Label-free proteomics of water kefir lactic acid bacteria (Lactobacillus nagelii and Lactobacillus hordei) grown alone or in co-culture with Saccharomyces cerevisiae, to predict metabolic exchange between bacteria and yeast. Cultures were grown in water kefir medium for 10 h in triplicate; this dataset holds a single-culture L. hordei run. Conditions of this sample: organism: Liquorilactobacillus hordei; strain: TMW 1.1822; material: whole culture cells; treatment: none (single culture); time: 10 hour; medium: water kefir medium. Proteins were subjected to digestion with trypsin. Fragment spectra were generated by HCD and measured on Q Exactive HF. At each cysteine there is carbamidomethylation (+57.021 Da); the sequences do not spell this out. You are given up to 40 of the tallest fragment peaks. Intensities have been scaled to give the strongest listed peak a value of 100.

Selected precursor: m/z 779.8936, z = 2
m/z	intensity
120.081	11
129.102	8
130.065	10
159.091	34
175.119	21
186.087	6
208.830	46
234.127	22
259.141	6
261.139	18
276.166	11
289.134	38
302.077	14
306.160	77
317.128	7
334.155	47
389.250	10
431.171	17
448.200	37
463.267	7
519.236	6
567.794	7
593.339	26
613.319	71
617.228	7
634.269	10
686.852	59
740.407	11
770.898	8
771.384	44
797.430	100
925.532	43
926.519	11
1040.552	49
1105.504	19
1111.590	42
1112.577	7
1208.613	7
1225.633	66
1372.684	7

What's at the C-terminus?
R (arginine).

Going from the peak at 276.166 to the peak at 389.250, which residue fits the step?
Gap: 113.084 | Match: leucine or isoleucine (L/I) | Residue mass: 113.084

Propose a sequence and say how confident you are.
WFNADKGFGFITR - secure

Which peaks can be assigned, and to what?
120.081: imm F, 159.091: imm W, 175.119: y1, 186.087: internal NA, 259.141: y2-NH3, 276.166: y2, 306.160: a2, 334.155: b2, 389.250: y3, 431.171: b3-NH3, 448.200: b3, 463.267: y8 2+, 519.236: b4, 593.339: y5, 613.319: y11 2+, 617.228: b5-NH3, 634.269: b5, 686.852: y12 2+, 740.407: y6, 770.898: precursor-H2O 2+, 771.384: precursor-NH3 2+, 797.430: y7, 925.532: y8, 1040.552: y9, 1111.590: y10, 1208.613: y11-NH3, 1225.633: y11, 1372.684: y12

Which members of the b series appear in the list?
b2, b3, b4 and b5.